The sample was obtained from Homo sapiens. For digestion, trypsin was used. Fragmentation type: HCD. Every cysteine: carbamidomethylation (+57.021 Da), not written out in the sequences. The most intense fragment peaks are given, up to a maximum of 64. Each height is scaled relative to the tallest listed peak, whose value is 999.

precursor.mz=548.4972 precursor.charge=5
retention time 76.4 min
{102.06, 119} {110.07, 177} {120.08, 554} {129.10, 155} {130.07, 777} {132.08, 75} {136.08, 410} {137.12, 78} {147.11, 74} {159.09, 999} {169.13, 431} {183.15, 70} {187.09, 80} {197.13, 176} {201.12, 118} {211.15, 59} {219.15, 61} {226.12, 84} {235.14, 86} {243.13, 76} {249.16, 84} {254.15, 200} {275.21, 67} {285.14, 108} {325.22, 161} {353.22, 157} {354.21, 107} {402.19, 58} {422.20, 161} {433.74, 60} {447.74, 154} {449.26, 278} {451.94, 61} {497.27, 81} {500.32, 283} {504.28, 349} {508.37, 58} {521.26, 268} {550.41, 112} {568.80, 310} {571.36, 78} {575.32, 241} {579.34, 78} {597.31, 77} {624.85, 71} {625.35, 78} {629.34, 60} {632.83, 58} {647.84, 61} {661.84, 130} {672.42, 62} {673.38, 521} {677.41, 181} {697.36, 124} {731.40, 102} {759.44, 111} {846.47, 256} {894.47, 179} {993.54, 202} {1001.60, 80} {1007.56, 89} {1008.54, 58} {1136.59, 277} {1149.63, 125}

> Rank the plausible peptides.
FHHVPLYLEWAPVGVFSSTAPQKK
Assignment confidence: firm

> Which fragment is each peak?
159.09,imm W
120.08,imm F
673.38,y13 2+
169.13,internal VP-CO
136.08,imm Y
504.28,b8 2+
568.80,b9 2+
500.32,y4
449.26,y13 3+
1136.59,b9
521.26,b4
846.47,y8
575.32,y11 2+
993.54,y9
254.15,internal PVG
894.47,b7
110.07,imm H
197.13,internal VP
422.20,b3
353.22,internal PVGV
129.10,y1-H2O
447.74,b7 2+
661.84,b10 2+
1149.63,y11
697.36,b11 2+
102.06,imm E
759.44,y7
285.14,b2
354.21,internal PQK
731.40,b6
1007.56,b8
226.12,internal PQ
497.27,y9 2+
625.35,y12 2+ isotope
571.36,y5
243.13,internal LE
147.11,y1
624.85,y12 2+
183.15,internal PL-CO
275.21,y2
211.15,internal PL

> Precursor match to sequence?
Calculated m/z: 548.4949; error: +4.2 ppm.

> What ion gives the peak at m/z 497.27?
For m/z 497.27, the assignment is y9 2+: the last 9 residues (FSSTAPQKK), charge 2+.

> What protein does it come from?
Probable RNA-binding protein 19 (RBM19, Q9Y4C8), residues 647 to 670.